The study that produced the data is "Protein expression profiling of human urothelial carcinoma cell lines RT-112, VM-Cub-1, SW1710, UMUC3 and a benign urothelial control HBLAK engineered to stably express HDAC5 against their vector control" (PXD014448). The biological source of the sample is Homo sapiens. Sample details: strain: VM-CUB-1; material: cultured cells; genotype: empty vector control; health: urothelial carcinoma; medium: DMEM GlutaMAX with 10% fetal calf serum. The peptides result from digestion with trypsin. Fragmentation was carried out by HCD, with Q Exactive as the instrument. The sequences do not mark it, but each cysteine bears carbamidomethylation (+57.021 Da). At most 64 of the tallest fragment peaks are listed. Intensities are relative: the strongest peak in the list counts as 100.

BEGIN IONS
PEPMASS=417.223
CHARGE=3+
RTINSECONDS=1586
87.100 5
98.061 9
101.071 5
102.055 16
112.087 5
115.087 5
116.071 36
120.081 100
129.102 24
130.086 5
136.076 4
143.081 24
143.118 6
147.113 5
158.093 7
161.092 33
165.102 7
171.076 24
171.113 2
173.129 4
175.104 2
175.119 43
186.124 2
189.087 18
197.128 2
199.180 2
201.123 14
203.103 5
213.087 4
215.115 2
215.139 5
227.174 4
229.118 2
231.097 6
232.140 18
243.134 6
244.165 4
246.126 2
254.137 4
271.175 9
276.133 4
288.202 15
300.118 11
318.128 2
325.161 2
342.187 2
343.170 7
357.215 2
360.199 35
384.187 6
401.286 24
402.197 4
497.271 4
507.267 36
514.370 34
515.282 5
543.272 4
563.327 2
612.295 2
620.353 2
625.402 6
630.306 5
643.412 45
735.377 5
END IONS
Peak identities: imm Q at 101.071 | imm E at 102.055 | imm R-NH3 at 112.087 | imm F at 120.081 | y1-NH3 at 158.093 | y1 at 175.119 | a2 at 201.123 | y2-NH3 at 215.115 | b2 at 229.118 | y2 at 232.140 | y4++ at 254.137 | y3-H2O at 342.187 | y3-NH3 at 343.170 | b3 at 357.215 | y3 at 360.199 | internal KGES at 402.197 | y4 at 507.267 | a5 at 515.282 | b5 at 543.272 | b6-H2O at 612.295 | y5 at 620.353 | b6 at 630.306
Top candidate: DIKGESLFQGR
How sure: 99%
Molecular formula: C54H88N16O18; Matched intensity: 43%; Protein: Tumor-associated calcium signal transducer 2 (TACSTD2, P09758); Organism: Homo sapiens; Order not shown by the fragments: D1-I2, G4-E5